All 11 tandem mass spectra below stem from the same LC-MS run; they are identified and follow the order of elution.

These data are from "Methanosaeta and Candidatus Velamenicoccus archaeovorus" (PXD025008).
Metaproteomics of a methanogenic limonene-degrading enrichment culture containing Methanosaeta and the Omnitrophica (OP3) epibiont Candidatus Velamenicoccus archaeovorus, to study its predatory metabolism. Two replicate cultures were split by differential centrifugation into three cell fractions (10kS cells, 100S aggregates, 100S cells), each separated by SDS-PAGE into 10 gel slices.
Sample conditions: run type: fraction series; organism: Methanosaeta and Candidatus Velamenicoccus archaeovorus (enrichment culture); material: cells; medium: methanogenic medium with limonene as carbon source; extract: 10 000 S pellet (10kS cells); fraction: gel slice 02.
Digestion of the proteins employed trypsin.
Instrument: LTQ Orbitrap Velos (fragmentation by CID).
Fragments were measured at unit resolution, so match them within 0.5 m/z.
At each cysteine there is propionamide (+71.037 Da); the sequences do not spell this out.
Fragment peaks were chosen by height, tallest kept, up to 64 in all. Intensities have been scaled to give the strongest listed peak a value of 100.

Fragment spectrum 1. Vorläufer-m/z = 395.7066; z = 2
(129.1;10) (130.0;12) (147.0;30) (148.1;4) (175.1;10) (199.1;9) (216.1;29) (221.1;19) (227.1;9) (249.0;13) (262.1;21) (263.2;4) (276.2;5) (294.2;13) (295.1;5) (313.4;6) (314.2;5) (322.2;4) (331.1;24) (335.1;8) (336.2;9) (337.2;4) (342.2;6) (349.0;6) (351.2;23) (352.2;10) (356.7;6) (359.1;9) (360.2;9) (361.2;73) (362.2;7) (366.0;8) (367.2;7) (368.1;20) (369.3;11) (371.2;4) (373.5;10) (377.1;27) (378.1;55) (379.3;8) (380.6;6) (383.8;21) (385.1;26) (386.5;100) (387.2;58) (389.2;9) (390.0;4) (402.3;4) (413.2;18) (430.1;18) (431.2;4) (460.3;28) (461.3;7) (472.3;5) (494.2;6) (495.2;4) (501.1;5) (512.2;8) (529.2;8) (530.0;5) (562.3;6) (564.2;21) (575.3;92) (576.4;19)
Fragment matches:
m/z 386.5: precursor-18^2+
m/z 575.3: y5
m/z 361.2: y3
m/z 216.1: b2
m/z 460.3: y4
m/z 331.1: b3
m/z 262.1: y2
m/z 576.4: y5 iso1
m/z 430.1: b4
m/z 413.2: b4-17
m/z 175.1: y1
m/z 199.1: b2-17
m/z 529.2: b5
m/z 512.2: b5-17
m/z 461.3: y4 iso1
m/z 362.2: y3 iso1
m/z 431.2: b4 iso1
Leading candidate: TNDVVSR (confidence 0.99)

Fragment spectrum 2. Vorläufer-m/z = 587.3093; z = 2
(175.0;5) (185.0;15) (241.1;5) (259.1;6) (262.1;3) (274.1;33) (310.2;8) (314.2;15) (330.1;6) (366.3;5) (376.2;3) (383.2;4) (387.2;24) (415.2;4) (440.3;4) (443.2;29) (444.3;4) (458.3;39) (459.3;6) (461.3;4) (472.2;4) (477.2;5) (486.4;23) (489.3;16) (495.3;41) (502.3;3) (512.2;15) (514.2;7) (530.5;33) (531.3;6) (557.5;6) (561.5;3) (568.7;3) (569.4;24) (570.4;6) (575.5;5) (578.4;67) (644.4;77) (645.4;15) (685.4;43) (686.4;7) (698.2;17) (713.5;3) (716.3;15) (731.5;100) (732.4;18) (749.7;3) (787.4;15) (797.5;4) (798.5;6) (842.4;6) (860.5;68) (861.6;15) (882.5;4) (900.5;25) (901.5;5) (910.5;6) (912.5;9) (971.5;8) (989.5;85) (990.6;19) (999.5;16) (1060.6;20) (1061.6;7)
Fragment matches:
m/z 731.5: y7
m/z 989.5: y9
m/z 644.4: y6
m/z 860.5: y8
m/z 578.4: precursor-18^2+
m/z 495.3: y9^2+
m/z 458.3: y4
m/z 274.1: y2
m/z 443.2: b4
m/z 900.5: b9
m/z 387.2: y3
m/z 569.4: y5-18 or b6-18
m/z 486.4: y9-18^2+
m/z 1060.6: y10
m/z 990.6: y9 iso1
m/z 732.4: y7 iso1
m/z 698.2: b7-18
m/z 999.5: b10
m/z 716.3: b7
m/z 787.4: b8
m/z 645.4: y6 iso1
m/z 861.6: y8 iso1
m/z 512.2: b5-18
m/z 314.2: b3
m/z 1061.6: y10 iso1
m/z 842.4: y8-18
m/z 459.3: y4 iso1
m/z 901.5: b9 iso1
m/z 175.0: y1
m/z 366.3: y7^2+
m/z 882.5: b9-18
m/z 440.3: y4-18
m/z 444.3: b4 iso1
m/z 415.2: a4
m/z 502.3: a5
m/z 713.5: y7-18
Leading candidate: IAEESGEAIVR (confidence 0.99)

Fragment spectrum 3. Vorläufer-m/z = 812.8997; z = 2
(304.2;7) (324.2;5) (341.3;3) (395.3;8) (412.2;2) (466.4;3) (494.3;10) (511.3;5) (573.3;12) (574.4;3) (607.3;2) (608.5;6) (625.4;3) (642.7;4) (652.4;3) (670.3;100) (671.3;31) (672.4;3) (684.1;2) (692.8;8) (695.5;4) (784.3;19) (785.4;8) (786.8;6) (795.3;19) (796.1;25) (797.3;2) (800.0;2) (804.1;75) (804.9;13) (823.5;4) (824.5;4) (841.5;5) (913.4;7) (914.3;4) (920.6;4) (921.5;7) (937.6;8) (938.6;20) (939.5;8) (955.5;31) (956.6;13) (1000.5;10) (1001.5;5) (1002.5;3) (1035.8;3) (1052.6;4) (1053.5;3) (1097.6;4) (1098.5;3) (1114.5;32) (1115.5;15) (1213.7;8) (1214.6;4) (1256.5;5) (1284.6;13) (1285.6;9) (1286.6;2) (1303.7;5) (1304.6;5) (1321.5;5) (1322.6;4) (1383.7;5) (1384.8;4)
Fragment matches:
m/z 670.3: y6
m/z 804.1: precursor-18^2+
m/z 1114.5: y10
m/z 955.5: b9
m/z 671.3: y6 iso1
m/z 938.6: b9-17
m/z 784.3: y7
m/z 1115.5: y10 iso1
m/z 1284.6: y12
m/z 956.6: b9 iso1
m/z 573.3: y5
m/z 494.3: b5-17
m/z 1000.5: y9
m/z 1285.6: y12 iso1
m/z 1213.7: y11
m/z 785.4: y7 iso1
m/z 937.6: b9-18
m/z 939.5: b9-17 iso1
m/z 395.3: b4-17
m/z 304.2: y2
m/z 913.4: y8
m/z 608.5: b6-17
m/z 1001.5: y9 iso1
m/z 511.3: b5
m/z 1303.7: b13-18
m/z 324.2: b3-17
m/z 841.5: b8
m/z 1321.5: b13
m/z 1383.7: y13
m/z 1214.6: y11 iso1
m/z 695.5: b7-17
m/z 824.5: b8-17
m/z 1384.8: y13 iso1
m/z 1052.6: b10
m/z 1322.6: b13 iso1
m/z 1097.6: y10-17
m/z 914.3: y8 iso1
m/z 823.5: b8-18
m/z 574.4: y5 iso1
m/z 1053.5: b10 iso1
m/z 625.4: b6
m/z 341.3: b3
m/z 652.4: y6-18
m/z 1098.5: y10-17 iso1
m/z 412.2: b4
Leading candidate: QLVAVNSENPPGDER (confidence 0.99)

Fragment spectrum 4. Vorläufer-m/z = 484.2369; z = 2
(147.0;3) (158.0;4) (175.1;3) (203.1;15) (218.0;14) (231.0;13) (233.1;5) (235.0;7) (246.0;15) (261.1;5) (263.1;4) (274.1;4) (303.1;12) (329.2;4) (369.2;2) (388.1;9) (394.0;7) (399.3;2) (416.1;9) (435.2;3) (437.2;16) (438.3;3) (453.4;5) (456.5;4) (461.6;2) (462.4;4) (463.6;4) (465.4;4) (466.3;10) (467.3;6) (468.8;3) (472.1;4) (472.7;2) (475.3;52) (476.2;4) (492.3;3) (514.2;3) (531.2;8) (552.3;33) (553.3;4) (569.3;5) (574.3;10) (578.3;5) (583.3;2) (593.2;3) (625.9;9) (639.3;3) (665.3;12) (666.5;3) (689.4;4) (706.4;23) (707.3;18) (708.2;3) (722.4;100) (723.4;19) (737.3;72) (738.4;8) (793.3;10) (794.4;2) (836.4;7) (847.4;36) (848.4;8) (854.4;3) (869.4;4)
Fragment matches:
m/z 722.4: y6
m/z 475.3: precursor-18^2+
m/z 552.3: y4
m/z 723.4: y6 iso1
m/z 437.2: y3
m/z 246.0: b2
m/z 218.0: a2
m/z 303.1: b3
m/z 665.3: y5
m/z 793.3: y7 or b7
m/z 416.1: b4
m/z 531.2: b5
m/z 553.3: y4 iso1
m/z 274.1: y2
m/z 158.0: y1-17
m/z 175.1: y1
m/z 438.3: y3 iso1
m/z 666.5: y5 iso1
m/z 147.0: a1
Leading candidate: CAGLDYVR (confidence 0.99)

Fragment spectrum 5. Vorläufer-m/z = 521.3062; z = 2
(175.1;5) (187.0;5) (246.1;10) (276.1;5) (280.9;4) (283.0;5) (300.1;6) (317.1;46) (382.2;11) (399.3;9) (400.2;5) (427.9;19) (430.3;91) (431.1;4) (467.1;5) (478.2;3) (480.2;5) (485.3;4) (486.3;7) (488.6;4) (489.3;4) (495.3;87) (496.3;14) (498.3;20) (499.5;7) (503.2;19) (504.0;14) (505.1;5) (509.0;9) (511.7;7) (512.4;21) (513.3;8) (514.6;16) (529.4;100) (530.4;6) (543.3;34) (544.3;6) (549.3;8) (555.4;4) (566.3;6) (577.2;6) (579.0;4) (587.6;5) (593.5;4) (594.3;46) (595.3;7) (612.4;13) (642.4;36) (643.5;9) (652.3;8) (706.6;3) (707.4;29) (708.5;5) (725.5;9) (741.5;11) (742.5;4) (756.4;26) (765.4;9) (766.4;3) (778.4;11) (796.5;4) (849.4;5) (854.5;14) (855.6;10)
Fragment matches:
m/z 529.4: y5
m/z 430.3: y4
m/z 495.3: b5-18
m/z 594.3: b6-18
m/z 317.1: y3
m/z 642.4: y6
m/z 707.4: b7-18
m/z 756.4: y7
m/z 512.4: precursor-18^2+
m/z 612.4: b6
m/z 778.4: b8-18
m/z 382.2: b4-18
m/z 246.1: y2
m/z 643.5: y6 iso1
m/z 725.5: b7
m/z 300.1: y3-17
m/z 530.4: y5 iso1
m/z 400.2: b4
m/z 187.0: b2
m/z 849.4: b9-18
m/z 175.1: y1
m/z 431.1: y4 iso1
m/z 796.5: b8
Leading candidate: EGVNLVIAAR (confidence 0.99)

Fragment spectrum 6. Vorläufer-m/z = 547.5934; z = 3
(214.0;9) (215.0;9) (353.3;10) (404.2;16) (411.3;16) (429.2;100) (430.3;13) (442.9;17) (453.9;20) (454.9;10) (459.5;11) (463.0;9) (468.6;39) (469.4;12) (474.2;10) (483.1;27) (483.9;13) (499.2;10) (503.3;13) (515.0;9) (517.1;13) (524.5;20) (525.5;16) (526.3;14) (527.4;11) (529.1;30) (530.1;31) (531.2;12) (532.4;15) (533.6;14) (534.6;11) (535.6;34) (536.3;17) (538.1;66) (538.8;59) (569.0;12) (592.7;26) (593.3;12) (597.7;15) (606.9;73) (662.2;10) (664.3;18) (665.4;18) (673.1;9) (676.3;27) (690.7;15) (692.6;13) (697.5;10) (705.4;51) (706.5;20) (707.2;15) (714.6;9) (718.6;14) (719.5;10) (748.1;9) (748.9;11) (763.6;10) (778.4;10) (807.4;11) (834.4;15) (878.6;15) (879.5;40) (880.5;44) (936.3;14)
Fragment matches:
m/z 429.2: y4
m/z 606.9: b10^2+
m/z 705.4: y6
m/z 468.6: b8^2+
m/z 676.3: b6
m/z 404.2: b7^2+
m/z 834.4: y7
m/z 936.3: b8
m/z 430.3: y4 iso1
m/z 807.4: b7
m/z 474.2: b4
m/z 748.1: b13^2+
Leading candidate: TKDEAMMEYLPANK (confidence 0.99)

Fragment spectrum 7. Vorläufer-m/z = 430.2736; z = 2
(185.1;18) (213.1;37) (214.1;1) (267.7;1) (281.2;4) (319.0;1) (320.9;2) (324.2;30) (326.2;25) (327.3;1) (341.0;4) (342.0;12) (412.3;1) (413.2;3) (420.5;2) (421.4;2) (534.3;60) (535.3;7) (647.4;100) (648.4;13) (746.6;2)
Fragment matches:
m/z 647.4: y5
m/z 534.3: y4
m/z 213.1: b2
m/z 324.2: y5^2+
m/z 326.2: b3
m/z 185.1: a2
m/z 648.4: y5 iso1
m/z 535.3: y4 iso1
m/z 746.6: y6
Leading candidate: IVLPYVR (confidence 0.98)

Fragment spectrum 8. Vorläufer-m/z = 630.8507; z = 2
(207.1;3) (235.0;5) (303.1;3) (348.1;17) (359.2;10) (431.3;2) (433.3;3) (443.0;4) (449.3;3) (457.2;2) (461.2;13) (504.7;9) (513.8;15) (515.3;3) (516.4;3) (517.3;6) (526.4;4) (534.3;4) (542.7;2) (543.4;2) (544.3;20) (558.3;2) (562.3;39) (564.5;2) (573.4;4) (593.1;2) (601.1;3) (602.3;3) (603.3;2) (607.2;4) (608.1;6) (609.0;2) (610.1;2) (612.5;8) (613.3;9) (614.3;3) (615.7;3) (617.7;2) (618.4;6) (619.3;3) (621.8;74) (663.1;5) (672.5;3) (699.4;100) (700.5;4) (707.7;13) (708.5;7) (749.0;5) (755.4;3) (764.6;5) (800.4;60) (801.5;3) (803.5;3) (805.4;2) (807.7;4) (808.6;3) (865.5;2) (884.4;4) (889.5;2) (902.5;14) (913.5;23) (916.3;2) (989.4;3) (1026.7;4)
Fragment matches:
m/z 699.4: y7
m/z 621.8: precursor-18^2+
m/z 800.4: y8
m/z 562.3: b5
m/z 913.5: y9
m/z 544.3: b5-18
m/z 348.1: b3
m/z 513.8: y10^2+
m/z 902.5: b9
m/z 461.2: b4
m/z 359.2: y3
m/z 504.7: y10-18^2+
m/z 235.0: b2
m/z 1026.7: y10
m/z 700.5: y7 iso1
m/z 534.3: a5
m/z 884.4: b9-18
m/z 803.5: b8
m/z 207.1: a2
m/z 602.3: y6
m/z 433.3: a4
m/z 801.5: y8 iso1
m/z 515.3: y5
m/z 989.4: b10
m/z 457.2: y9^2+
Leading candidate: SFLLTPSGVSPR (confidence 0.99)

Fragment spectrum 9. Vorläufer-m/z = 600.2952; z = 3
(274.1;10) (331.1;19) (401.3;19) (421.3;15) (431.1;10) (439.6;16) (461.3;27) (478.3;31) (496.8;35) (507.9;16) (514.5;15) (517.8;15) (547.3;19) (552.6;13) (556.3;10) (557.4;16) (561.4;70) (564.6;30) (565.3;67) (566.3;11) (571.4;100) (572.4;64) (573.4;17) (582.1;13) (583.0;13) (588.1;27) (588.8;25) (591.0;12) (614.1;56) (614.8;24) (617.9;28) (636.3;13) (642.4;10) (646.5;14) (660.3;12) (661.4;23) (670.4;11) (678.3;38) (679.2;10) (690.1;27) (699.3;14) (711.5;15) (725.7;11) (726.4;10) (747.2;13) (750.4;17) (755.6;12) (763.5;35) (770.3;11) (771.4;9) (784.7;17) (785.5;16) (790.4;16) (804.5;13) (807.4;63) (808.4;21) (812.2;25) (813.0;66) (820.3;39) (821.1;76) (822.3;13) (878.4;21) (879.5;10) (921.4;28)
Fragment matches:
m/z 565.3: y4
m/z 813.0: y13^2+ or b13^2+
m/z 763.5: y12^2+
m/z 617.9: b10^2+ or y10-18^2+
m/z 547.3: b4 or y4-18
m/z 636.3: y5
m/z 660.3: b5
m/z 566.3: y4 iso1
m/z 274.1: b2
Leading candidate: CVCVLAEFRAENFR (confidence 0.90)

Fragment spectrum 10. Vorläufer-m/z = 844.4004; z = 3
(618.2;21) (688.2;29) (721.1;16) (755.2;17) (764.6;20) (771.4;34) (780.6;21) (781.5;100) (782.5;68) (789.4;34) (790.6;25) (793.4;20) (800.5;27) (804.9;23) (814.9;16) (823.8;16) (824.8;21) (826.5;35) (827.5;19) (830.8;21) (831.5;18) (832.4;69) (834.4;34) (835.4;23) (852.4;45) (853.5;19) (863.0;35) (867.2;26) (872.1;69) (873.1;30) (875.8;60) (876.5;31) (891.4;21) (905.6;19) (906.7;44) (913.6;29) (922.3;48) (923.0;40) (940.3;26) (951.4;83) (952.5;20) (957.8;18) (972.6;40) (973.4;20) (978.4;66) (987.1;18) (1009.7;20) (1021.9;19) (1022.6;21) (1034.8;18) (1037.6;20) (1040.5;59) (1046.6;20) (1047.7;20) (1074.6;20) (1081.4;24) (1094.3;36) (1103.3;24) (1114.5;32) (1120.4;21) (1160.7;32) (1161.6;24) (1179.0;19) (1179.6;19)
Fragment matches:
m/z 951.4: y7
m/z 872.1: y15^2+
m/z 875.8: b16^2+
m/z 922.3: y16^2+
m/z 852.4: y6
m/z 789.4: b6
m/z 1114.5: b19^2+
m/z 688.2: b5
m/z 1022.6: y8
m/z 1120.4: b9
m/z 618.2: y4
m/z 952.5: y7 iso1
m/z 1046.6: y18^2+
m/z 1179.0: b20^2+
m/z 853.5: y6 iso1
m/z 755.2: b13^2+
Leading candidate: YYLTFTPFSSSNTAVAYQWER (confidence 0.99)

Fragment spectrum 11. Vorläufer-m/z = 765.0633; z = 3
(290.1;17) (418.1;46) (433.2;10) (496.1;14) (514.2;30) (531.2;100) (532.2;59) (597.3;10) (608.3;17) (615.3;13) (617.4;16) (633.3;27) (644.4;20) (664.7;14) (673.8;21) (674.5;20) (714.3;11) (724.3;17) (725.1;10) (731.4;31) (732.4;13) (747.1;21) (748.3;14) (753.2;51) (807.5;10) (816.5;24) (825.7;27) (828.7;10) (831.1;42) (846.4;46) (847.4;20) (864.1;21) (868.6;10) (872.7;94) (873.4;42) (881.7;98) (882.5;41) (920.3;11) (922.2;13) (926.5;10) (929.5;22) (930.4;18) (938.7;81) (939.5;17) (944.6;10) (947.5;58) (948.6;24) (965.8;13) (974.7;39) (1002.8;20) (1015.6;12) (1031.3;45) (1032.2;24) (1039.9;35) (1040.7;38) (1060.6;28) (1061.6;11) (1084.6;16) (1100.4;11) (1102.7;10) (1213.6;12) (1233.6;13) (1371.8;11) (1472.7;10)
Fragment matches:
m/z 531.2: y4
m/z 881.7: y16^2+ or b17^2+
m/z 938.7: b18^2+
m/z 947.5: y8
m/z 418.1: y3
m/z 846.4: y7
m/z 831.1: y15^2+
m/z 974.7: y18^2+
m/z 1039.9: y19^2+
m/z 731.4: y6
m/z 514.2: b5-18 or y4-17
m/z 825.7: b16^2+
m/z 633.3: b6
m/z 816.5: b16-18^2+
m/z 948.6: y8 iso1
m/z 673.8: b13^2+
m/z 644.4: y5
m/z 1002.8: b19^2+
m/z 847.4: y7 iso1
m/z 290.1: y2
m/z 608.3: b12-18^2+
m/z 724.3: b14^2+
m/z 1084.6: b11-18
m/z 617.4: b12^2+
m/z 732.4: y6 iso1
m/z 1233.6: b12
m/z 615.3: b6-18
m/z 1015.6: b10
m/z 714.3: y6-17
m/z 944.6: b9
m/z 433.2: b4
m/z 1102.7: b11
m/z 926.5: b9-18
Leading candidate: LTMSVTPTLASMLTDSLLQDR (confidence 0.99)